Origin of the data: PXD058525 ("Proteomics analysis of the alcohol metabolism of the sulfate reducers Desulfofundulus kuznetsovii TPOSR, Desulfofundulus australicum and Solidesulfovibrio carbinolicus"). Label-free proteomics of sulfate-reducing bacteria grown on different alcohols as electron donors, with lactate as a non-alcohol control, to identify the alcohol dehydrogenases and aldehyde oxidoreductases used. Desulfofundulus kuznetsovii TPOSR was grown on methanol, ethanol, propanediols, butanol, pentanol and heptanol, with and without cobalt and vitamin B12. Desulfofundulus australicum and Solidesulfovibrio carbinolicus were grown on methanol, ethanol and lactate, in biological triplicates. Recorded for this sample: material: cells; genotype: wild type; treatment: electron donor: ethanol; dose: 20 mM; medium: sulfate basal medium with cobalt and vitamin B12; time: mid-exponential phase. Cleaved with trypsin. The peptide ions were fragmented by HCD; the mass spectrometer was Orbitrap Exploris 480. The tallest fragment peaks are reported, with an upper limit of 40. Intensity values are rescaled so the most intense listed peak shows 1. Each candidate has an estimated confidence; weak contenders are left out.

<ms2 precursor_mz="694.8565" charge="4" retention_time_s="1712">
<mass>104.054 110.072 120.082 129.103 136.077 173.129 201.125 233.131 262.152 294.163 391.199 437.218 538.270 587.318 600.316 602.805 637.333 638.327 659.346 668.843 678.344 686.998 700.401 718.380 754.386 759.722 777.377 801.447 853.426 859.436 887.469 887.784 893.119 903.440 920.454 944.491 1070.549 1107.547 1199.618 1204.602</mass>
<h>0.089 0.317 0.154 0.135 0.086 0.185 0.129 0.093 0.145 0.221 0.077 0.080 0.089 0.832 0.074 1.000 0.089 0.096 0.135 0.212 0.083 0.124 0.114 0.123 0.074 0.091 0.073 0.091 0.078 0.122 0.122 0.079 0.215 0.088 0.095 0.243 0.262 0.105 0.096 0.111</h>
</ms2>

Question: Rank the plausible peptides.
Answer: VTEGIHPETVFMVHGFGHTLPVESR
Confidence: very high

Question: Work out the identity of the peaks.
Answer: 262.152 [y_2]; 391.199 [y_3]; 587.318 [y_5]; 294.163 [y_5^2]; 700.401 [y_6]; 801.447 [y_7]; 1199.618 [y_11]; 600.316 [y_11^2]; 668.843 [y_12^2]; 718.380 [y_13^2]; 1070.549 [y_19^2]; 759.722 [y_20^3]; 859.436 [y_23^3]; 893.119 [y_24^3]; 201.125 [b_2]; 637.333 [b_6]; 173.129 [a_2]; 437.218 [int EGIH]; 104.054 [immonium M]; 110.072 [immonium H]; 120.082 [immonium F]

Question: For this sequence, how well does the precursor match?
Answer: Error +6.0 ppm vs. calculated m/z 694.8523.

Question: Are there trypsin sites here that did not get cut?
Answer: None were missed.

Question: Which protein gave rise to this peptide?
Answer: Thiosulfate reductase (C3Y92_16355, A0A4P6HN92, Solidesulfovibrio carbinolicus), residues 633 to 657.

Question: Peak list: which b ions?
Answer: b2 and b6.